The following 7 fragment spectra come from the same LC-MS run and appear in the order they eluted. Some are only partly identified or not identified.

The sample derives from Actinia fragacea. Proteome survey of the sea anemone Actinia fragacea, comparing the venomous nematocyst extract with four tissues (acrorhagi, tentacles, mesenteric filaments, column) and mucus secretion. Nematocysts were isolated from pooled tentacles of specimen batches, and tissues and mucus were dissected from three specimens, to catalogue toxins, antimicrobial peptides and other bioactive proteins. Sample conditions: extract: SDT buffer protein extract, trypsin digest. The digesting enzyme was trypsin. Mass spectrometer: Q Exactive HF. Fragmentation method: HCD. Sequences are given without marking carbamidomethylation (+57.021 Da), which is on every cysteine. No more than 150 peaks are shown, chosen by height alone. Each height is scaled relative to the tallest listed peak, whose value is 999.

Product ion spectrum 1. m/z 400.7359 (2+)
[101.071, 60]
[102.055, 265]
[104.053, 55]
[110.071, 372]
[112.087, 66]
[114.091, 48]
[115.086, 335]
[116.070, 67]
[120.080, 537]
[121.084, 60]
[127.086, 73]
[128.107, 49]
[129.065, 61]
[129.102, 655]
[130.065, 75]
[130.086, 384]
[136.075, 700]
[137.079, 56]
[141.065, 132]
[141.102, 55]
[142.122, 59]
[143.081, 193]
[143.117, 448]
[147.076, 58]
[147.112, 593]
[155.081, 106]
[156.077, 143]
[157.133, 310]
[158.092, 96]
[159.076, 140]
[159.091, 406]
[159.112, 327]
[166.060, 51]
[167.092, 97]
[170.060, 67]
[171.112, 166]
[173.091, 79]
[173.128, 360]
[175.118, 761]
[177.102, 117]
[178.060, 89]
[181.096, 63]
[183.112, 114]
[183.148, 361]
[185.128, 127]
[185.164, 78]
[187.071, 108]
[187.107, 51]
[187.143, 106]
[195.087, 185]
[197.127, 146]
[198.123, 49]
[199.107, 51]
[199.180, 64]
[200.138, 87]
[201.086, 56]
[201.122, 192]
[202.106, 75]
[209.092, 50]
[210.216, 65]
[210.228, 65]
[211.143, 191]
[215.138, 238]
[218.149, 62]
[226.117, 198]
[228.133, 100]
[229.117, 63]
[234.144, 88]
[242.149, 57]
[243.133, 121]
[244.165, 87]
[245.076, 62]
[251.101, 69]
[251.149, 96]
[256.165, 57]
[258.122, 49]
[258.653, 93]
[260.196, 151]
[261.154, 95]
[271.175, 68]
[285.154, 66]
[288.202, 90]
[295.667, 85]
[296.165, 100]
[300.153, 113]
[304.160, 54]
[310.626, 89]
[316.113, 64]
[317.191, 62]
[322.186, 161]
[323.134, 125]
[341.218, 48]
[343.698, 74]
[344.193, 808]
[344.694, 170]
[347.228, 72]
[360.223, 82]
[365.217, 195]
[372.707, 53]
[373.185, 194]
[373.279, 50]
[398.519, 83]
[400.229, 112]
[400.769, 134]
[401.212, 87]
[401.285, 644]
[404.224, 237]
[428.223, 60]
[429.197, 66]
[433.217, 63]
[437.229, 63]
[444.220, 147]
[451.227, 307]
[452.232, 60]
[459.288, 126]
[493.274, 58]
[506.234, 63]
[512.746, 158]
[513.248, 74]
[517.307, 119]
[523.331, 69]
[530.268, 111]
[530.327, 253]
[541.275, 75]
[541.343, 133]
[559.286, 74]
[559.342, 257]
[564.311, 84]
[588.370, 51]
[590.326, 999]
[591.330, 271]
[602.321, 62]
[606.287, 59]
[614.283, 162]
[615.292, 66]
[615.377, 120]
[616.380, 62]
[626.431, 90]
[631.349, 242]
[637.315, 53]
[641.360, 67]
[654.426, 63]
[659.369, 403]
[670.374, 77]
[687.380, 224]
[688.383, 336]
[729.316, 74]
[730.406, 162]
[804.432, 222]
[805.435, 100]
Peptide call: LPPQFAK
Assignment confidence: 80%
Precursor neutral mass: 799.457 Da
Fragment matches: 101.071 (immonium Q) | 120.080 (immonium F) | 121.084 (immonium F 13C) | 129.102 (y1-H2O) | 130.086 (y1-NH3) | 147.112 (y1) | 183.148 (a2) | 200.138 (y2-H2O) | 201.122 (y2-NH3) | 211.143 (b2) | 218.149 (y2) | 295.667 (y5++) | 344.193 (y6++) | 344.694 (y6++ 13C) | 365.217 (y3) | 373.185 (int(PQF)) | 444.220 (int(PQFA)) | 493.274 (y4) | 541.275 (int(PPQFA)) | 590.326 (y5) | 591.330 (y5 13C) | 687.380 (y6)

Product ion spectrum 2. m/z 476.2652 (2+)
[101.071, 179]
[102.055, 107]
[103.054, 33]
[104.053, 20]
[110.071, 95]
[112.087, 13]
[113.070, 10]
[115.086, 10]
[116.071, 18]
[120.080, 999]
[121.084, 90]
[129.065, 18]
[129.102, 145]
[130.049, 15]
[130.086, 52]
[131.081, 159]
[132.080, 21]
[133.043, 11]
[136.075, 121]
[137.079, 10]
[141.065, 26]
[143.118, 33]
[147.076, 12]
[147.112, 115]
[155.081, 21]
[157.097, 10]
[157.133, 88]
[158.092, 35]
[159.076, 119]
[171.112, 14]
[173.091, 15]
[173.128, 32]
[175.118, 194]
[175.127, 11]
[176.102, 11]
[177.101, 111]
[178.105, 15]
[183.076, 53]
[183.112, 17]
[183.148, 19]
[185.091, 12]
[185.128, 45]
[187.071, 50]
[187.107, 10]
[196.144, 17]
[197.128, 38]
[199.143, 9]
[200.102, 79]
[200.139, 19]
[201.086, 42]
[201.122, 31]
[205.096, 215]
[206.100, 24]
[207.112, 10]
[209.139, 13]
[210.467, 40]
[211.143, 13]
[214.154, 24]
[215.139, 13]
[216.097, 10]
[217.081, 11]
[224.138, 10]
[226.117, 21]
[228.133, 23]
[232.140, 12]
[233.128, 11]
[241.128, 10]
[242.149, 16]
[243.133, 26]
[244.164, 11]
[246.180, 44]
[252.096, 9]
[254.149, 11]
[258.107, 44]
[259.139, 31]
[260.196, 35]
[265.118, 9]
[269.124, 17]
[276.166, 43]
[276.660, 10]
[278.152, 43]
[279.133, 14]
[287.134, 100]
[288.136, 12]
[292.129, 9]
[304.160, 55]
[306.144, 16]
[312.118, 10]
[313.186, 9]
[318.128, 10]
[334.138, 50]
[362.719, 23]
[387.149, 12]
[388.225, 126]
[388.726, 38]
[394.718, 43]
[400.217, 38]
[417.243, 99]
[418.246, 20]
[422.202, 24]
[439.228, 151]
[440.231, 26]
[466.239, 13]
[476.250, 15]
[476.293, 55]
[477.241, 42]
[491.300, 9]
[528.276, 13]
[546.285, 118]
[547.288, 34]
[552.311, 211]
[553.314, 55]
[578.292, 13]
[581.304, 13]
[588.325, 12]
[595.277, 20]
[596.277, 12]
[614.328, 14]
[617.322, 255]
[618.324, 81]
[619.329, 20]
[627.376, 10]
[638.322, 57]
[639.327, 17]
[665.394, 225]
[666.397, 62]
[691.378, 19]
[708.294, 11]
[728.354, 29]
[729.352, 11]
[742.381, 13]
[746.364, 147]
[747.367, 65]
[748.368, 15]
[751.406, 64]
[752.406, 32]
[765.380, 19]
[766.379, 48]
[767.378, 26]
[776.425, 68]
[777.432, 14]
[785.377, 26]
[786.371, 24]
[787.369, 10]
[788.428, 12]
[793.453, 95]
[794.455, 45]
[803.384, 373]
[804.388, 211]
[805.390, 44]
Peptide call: SAQLIYTR
Assignment confidence: 99%
Monoisotopic mass: 950.5185 Da
Bond coverage: 6 of 7
Protein match: 40S ribosomal protein S25 (LOC116303144, A0A6P8INN0)
Residues: 102-109
Precursor neutral mass: 950.516 Da
Fragment matches: 101.071 (immonium Q) | 112.087 (immonium R-NH3) | 131.081 (a2) | 136.075 (immonium Y) | 137.079 (immonium Y 13C) | 141.065 (b2-H2O) | 158.092 (y1-NH3) | 159.076 (b2) | 175.118 (y1) | 259.139 (a3) | 269.124 (b3-H2O) | 276.166 (y2) | 276.660 (y4++) | 287.134 (b3) | 288.136 (b3 13C) | 313.186 (int(AQL)) | 388.225 (y6-H2O++) | 388.726 (y6-H2O++ 13C) | 400.217 (b4) | 422.202 (y3-NH3) | 439.228 (y3) | 440.231 (y3 13C) | 552.311 (y4) | 553.314 (y4 13C) | 665.394 (y5) | 666.397 (y5 13C) | 776.425 (y6-NH3) | 777.432 (y6-NH3 13C) | 793.453 (y6) | 794.455 (y6 13C)

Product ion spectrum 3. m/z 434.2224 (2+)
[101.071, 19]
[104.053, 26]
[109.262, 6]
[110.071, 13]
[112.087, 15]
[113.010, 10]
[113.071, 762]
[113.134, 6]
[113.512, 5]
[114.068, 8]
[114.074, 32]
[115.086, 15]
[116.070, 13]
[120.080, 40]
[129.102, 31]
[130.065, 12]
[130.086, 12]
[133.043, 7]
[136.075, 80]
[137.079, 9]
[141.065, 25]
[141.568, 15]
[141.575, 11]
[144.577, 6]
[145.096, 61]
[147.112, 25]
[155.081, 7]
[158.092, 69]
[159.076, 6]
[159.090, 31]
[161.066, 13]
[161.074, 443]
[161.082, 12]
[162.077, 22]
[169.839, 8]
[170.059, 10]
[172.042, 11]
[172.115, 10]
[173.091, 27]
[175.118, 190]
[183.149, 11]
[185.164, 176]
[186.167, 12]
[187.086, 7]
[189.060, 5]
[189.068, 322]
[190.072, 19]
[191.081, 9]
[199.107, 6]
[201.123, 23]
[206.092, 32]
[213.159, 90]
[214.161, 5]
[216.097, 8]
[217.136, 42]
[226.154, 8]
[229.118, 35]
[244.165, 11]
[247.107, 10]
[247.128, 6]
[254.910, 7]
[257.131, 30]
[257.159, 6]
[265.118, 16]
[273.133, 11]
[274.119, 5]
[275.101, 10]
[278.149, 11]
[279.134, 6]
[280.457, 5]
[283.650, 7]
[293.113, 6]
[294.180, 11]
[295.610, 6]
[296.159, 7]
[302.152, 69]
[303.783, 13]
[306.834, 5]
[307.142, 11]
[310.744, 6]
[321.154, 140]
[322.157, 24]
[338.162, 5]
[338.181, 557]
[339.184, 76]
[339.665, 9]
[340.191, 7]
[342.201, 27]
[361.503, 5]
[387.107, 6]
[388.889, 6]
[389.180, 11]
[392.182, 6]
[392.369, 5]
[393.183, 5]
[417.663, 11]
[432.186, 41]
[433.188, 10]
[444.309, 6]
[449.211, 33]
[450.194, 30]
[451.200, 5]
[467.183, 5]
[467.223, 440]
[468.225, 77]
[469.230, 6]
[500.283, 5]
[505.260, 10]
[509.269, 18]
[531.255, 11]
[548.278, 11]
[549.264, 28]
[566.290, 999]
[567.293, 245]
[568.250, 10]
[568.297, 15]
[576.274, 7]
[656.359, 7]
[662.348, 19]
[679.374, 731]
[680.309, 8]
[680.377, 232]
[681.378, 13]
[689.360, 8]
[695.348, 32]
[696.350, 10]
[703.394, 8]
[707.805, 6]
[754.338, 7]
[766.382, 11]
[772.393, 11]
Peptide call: GMIVEYR
Assignment confidence: 99%
Monoisotopic mass: 866.4320 Da
Bond coverage: 5 of 6
Protein match: 14-3-3-like protein (LOC116304787, A0A6P8IWK4)
Residues: 81-87
Precursor neutral mass: 866.430 Da
Fragment matches: 104.053 (immonium M) | 112.087 (immonium R-NH3) | 136.075 (immonium Y) | 137.079 (immonium Y 13C) | 158.092 (y1-NH3) | 161.074 (a2) | 162.077 (a2 13C) | 175.118 (y1) | 185.164 (int(IV-CO)) | 186.167 (int(IV-CO) 13C) | 189.068 (b2) | 190.072 (b2 13C) | 201.123 (int(VE-CO)) | 213.159 (int(IV)) | 214.161 (int(IV) 13C) | 229.118 (int(VE)) | 265.118 (int(EY-CO)) | 275.101 (int(EY-H2O)) | 283.650 (y4++) | 293.113 (int(EY)) | 302.152 (b3) | 321.154 (y2-NH3) | 322.157 (y2-NH3 13C) | 338.181 (y2) | 339.184 (y2 13C) | 340.191 (y2 13C2) | 342.201 (int(IVE)) | 392.182 (int(VEY)) | 449.211 (y3-H2O) | 450.194 (y3-NH3) | 451.200 (y3-NH3 13C) | 467.223 (y3) | 468.225 (y3 13C) | 469.230 (y3 13C2) | 505.260 (int(IVEY)) | 548.278 (y4-H2O) | 549.264 (y4-NH3) | 566.290 (y4) | 567.293 (y4 13C) | 568.297 (y4 13C2) | 662.348 (y5-NH3) | 679.374 (y5) | 680.377 (y5 13C) | 681.378 (y5 13C2)

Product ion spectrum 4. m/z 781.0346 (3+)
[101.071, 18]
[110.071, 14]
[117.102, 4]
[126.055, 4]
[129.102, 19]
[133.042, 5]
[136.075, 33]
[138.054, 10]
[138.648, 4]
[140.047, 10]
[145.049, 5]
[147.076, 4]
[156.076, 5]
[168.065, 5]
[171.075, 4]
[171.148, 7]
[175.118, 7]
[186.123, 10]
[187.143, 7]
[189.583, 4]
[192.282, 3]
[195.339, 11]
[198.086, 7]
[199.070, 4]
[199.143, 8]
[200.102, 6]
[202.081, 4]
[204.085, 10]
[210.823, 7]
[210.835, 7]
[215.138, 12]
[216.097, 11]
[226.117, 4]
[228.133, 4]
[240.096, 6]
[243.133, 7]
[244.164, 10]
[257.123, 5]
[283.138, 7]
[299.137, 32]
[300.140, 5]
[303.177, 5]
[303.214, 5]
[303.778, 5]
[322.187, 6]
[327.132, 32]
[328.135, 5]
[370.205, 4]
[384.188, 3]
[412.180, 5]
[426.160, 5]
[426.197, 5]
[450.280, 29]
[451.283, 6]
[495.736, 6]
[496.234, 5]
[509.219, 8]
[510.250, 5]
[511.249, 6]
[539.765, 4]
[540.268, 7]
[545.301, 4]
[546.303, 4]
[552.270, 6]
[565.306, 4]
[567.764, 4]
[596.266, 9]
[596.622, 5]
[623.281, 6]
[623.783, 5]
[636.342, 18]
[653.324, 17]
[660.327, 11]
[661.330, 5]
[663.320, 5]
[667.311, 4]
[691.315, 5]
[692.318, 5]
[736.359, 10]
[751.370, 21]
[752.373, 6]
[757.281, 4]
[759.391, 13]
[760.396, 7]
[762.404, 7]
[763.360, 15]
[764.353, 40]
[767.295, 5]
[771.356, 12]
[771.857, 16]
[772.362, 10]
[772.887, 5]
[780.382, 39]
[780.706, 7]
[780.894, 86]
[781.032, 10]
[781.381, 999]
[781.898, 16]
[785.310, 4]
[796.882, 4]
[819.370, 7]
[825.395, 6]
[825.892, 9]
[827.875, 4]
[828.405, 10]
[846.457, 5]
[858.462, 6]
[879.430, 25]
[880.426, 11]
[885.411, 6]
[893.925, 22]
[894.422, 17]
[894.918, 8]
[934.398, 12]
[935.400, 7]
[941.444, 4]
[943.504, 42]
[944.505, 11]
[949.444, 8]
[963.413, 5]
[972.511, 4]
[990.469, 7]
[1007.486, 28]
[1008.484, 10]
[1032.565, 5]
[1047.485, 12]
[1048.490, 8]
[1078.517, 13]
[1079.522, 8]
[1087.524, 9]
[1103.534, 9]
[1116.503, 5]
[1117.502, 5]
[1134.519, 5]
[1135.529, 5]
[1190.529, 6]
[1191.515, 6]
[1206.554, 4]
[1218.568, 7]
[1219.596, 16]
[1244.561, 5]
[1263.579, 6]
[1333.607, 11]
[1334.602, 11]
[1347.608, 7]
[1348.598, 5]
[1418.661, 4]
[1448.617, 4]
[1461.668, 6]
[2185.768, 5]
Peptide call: YYVQHGADLSQAQQDADFRK as its M+1 isotope
Assignment confidence: 99%
Monoisotopic mass: 2339.0931 Da
Bond coverage: 17 of 19
Protein match: 50 kDa hatching enzyme-like (LOC116289245, A0A6P8H6G9)
Residues: 103-122
Precursor neutral mass: 2340.082 Da (M+1 peak)
Fragment matches: 101.071 (immonium Q) | 110.071 (immonium H) | 129.102 (y1-H2O) | 136.075 (immonium Y) | 299.137 (a2) | 300.140 (a2 13C) | 303.214 (y2) | 327.132 (b2) | 328.135 (b2 13C) | 426.197 (b3) | 450.280 (y3) | 451.283 (y3 13C) | 495.736 (y8-NH3++) | 496.234 (y8-NH3++ 13C) | 539.765 (y9++) | 540.268 (y9++ 13C) | 565.306 (y4) | 567.764 (b10++) | 623.281 (b11-NH3++) | 623.783 (b11-NH3++ 13C) | 636.342 (y5) | 663.320 (a5) | 667.311 (b12++) | 691.315 (b5) | 692.318 (b5 13C) | 751.370 (y6) | 752.373 (y6 13C) | 780.706 (prec+++) | 796.882 (y14++) | 819.370 (b7) | 825.395 (y15++) | 825.892 (y15++ 13C) | 879.430 (y7) | 880.426 (y7 13C) | 885.411 (y16-NH3++) | 893.925 (y16++) | 894.422 (y16++ 13C) | 894.918 (y16++ 13C2) | 934.398 (b8) | 935.400 (b8 13C) | 949.444 (y17-NH3++) | 990.469 (y8-NH3) | 1007.486 (y8) | 1008.484 (y8 13C) | 1047.485 (b9) | 1048.490 (b9 13C) | 1078.517 (y9) | 1079.522 (y9 13C) | 1116.503 (b10-H2O) | 1117.502 (b10-H2O 13C) | 1134.519 (b10) | 1135.529 (b10 13C) | 1244.561 (b11-H2O) | 1333.607 (b12) | 1334.602 (b12 13C) | 1461.668 (b13)

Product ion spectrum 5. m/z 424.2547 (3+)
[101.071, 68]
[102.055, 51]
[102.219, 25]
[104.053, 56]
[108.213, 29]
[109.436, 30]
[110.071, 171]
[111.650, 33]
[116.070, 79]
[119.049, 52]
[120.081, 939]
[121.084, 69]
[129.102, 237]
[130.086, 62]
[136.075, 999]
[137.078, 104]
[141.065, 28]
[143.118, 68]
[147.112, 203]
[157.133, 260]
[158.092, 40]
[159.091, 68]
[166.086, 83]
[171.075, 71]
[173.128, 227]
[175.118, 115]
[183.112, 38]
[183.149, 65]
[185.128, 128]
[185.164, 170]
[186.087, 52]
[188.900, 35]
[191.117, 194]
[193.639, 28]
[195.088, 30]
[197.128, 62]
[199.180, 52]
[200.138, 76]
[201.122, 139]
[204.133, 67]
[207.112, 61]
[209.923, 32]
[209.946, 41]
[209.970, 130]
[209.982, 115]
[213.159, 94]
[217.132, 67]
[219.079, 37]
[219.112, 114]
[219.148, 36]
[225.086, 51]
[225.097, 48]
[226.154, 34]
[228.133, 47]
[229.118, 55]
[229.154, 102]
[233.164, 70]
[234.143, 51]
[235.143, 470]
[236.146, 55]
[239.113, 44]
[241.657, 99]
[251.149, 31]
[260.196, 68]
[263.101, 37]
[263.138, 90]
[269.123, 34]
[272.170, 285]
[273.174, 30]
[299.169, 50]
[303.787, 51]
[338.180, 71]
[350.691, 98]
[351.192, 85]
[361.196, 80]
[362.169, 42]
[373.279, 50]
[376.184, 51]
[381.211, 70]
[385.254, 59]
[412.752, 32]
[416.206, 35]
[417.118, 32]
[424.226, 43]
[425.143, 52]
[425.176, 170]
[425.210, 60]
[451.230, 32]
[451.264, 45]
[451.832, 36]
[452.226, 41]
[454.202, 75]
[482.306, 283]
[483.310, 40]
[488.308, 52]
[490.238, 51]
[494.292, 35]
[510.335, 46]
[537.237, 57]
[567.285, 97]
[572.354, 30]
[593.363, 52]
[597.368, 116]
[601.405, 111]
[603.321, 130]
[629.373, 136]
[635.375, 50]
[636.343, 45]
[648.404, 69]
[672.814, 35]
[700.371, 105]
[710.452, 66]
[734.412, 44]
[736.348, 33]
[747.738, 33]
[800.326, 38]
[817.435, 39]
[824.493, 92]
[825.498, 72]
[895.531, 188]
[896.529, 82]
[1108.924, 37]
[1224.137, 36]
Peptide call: YVIANISHLLK
Assignment confidence: 99%
Monoisotopic mass: 1269.7445 Da
Bond coverage: 9 of 10
Protein match: Alanine--glyoxylate aminotransferase (LOC116301113, A0A6P8IH56)
Residues: 253-263
Precursor neutral mass: 1269.742 Da
Fragment matches: 110.071 (immonium H) | 129.102 (y1-H2O) | 130.086 (y1-NH3) | 136.075 (immonium Y) | 137.078 (immonium Y 13C) | 147.112 (y1) | 235.143 (a2) | 236.146 (a2 13C) | 260.196 (y2) | 263.138 (b2) | 299.169 (int(IAN)) | 338.180 (int(ISH)) | 373.279 (y3) | 412.752 (y7++) | 451.264 (int(ISHL)) | 452.226 (int(NISH)) | 510.335 (y4) | 597.368 (y5) | 710.452 (y6) | 824.493 (y7) | 825.498 (y7 13C) | 895.531 (y8) | 896.529 (y8 13C)

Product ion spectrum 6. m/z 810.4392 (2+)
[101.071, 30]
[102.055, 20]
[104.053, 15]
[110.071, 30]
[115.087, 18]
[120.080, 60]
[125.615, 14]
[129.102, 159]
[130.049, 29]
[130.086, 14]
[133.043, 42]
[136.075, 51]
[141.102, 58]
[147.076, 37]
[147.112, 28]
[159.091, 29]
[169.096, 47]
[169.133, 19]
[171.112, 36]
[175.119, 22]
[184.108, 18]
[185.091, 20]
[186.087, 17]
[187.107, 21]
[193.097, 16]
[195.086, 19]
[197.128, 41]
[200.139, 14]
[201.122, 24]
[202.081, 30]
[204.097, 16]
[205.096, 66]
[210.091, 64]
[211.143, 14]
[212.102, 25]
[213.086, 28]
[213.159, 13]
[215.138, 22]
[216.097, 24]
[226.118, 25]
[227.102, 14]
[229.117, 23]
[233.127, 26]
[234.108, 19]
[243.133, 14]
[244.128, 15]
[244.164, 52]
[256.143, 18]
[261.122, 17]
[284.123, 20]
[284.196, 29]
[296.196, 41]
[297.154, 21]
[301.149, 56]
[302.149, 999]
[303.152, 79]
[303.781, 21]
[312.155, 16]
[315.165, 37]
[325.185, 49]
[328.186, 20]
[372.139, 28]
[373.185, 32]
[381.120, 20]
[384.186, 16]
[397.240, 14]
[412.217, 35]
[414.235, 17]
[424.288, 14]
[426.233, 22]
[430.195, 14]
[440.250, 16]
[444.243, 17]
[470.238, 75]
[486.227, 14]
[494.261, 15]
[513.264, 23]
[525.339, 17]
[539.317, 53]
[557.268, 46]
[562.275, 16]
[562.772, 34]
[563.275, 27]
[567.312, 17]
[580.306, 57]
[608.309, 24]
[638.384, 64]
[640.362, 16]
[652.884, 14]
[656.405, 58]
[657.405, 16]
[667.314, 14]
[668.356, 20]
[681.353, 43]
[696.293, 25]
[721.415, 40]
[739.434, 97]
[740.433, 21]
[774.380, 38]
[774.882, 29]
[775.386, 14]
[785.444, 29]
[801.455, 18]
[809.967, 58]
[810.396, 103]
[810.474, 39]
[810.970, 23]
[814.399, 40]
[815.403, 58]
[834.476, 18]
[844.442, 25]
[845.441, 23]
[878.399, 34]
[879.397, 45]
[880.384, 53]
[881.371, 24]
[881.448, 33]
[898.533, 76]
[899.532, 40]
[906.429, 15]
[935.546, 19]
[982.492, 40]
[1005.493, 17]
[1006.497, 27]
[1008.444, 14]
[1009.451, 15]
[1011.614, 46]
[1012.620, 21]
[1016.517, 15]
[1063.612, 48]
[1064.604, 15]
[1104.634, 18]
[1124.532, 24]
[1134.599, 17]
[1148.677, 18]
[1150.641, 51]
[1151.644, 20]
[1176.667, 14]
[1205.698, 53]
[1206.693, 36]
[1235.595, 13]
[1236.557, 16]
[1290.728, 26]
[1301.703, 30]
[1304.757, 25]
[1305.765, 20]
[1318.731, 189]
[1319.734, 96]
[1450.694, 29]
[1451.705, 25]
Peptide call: VDKPVVTPVQSPAPW
Assignment confidence: 99%
Monoisotopic mass: 1618.8719 Da
Bond coverage: 10 of 14
Protein match: La-related protein 4B-like isoform X1 (LOC116303462, A0A6P8IPR5)
Residues: 550-564
Precursor neutral mass: 1618.864 Da
Fragment matches: 101.071 (immonium Q) | 141.102 (int(PA-CO)) | 159.091 (immonium W) | 169.096 (int(PA)) | 169.133 (int(PV-CO)) | 185.091 (int(SP)) | 187.107 (a2) | 197.128 (int(PV)) | 201.122 (int(VT)) | 205.096 (y1) | 216.097 (int(QS)) | 244.128 (int(DK)) | 296.196 (int(PVV)) | 297.154 (int(VQS-H2O)) | 302.149 (y2) | 303.152 (y2 13C) | 315.165 (int(VQS)) | 325.185 (b3-H2O) | 373.185 (y3) | 384.186 (int(QSPA)) | 397.240 (int(PVVT)) | 412.217 (int(PVQS)) | 424.288 (int(KPVV)) | 426.233 (int(TPVQ)) | 440.250 (b4) | 470.238 (y4) | 539.317 (b5) | 557.268 (y5) | 567.312 (b11-NH3++) | 580.306 (int(PVQSPA)) | 638.384 (b6) | 667.314 (y6-H2O) | 721.415 (b7-H2O) | 739.434 (b7) | 740.433 (b7 13C) | 881.448 (y8) | 935.546 (b9) | 982.492 (y9) | 1063.612 (b10) | 1150.641 (b11) | 1151.644 (b11 13C) | 1290.728 (a13) | 1301.703 (b13-NH3) | 1318.731 (b13) | 1319.734 (b13 13C)

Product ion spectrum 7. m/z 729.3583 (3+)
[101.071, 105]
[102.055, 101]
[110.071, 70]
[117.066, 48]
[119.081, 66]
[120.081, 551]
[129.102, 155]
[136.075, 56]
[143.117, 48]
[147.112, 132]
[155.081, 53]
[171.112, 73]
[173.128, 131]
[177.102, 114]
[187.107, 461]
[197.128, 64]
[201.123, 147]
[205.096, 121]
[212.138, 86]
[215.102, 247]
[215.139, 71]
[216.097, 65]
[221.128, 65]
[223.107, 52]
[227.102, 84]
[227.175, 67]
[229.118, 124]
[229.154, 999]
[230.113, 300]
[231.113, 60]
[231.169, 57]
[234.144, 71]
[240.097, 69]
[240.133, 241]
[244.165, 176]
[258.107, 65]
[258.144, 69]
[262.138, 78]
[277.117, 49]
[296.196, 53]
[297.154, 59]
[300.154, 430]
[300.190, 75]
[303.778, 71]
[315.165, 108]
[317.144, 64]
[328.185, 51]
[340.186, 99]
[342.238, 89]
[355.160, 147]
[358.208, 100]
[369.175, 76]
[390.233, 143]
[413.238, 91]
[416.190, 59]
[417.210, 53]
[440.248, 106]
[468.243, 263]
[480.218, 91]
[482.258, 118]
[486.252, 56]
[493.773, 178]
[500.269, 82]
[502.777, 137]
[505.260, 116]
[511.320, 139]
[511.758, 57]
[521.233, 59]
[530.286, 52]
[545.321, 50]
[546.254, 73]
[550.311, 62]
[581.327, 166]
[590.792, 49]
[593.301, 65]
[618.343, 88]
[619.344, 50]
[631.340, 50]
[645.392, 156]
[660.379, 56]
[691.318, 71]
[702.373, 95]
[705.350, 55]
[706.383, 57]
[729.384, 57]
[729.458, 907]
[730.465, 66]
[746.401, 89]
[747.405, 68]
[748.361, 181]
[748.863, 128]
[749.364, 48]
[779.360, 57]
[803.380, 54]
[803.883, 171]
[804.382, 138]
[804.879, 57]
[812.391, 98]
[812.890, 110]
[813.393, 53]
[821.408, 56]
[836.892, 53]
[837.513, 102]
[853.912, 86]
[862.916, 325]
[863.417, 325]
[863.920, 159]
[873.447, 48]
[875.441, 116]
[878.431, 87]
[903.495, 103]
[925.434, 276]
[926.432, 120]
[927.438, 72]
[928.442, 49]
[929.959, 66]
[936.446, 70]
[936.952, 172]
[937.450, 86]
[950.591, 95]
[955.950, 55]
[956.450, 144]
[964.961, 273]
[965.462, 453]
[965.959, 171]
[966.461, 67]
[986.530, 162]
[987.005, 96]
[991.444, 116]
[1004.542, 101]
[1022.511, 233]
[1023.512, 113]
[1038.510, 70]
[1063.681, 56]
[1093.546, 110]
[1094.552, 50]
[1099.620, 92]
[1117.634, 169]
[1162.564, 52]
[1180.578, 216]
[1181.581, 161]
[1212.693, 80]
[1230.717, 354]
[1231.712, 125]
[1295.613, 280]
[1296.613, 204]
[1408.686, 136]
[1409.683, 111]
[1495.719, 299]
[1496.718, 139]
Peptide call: GSIGFTQSLDSAFEQLDKDK
Assignment confidence: 99%
Monoisotopic mass: 2185.0539 Da
Bond coverage: 17 of 19
Protein match: Calcium-binding protein LPS1-alpha-like (LOC116299632, A0A6P8IDD9)
Residues: 122-141
Precursor neutral mass: 2185.053 Da
Fragment matches: 101.071 (immonium Q) | 102.055 (immonium E) | 117.066 (a2) | 120.081 (immonium F) | 129.102 (y1-H2O) | 147.112 (y1) | 187.107 (y3-NH3++) | 240.133 (b3-H2O) | 258.144 (b3) | 262.138 (y2) | 297.154 (b4-H2O) | 315.165 (b4) | 317.144 (int(TQS)) | 390.233 (y3) | 505.260 (y4) | 511.758 (y8++) | 590.792 (y10++) | 618.343 (y5) | 619.344 (y5 13C) | 746.401 (y6) | 747.405 (y6 13C) | 748.361 (y13++) | 748.863 (y13++ 13C) | 749.364 (y13++ 13C2) | 803.380 (y14-H2O++) | 803.883 (y14-NH3++) | 804.382 (y14-NH3++ 13C) | 804.879 (y14-NH3++ 13C2) | 812.391 (y14++) | 812.890 (y14++ 13C) | 813.393 (y14++ 13C2) | 853.912 (y15-H2O++) | 862.916 (y15++) | 863.417 (y15++ 13C) | 863.920 (y15++ 13C2) | 873.447 (b9-H2O) | 875.441 (y7) | 936.446 (y16++) | 955.950 (y17-H2O++) | 956.450 (y17-NH3++) | 964.961 (y17++) | 965.462 (y17++ 13C) | 965.959 (y17++ 13C2) | 966.461 (y17++ 13C3) | 1022.511 (y8) | 1023.512 (y8 13C) | 1093.546 (y9) | 1094.552 (y9 13C) | 1162.564 (y10-H2O) | 1180.578 (y10) | 1181.581 (y10 13C) | 1295.613 (y11) | 1296.613 (y11 13C) | 1408.686 (y12) | 1409.683 (y12 13C) | 1495.719 (y13) | 1496.718 (y13 13C)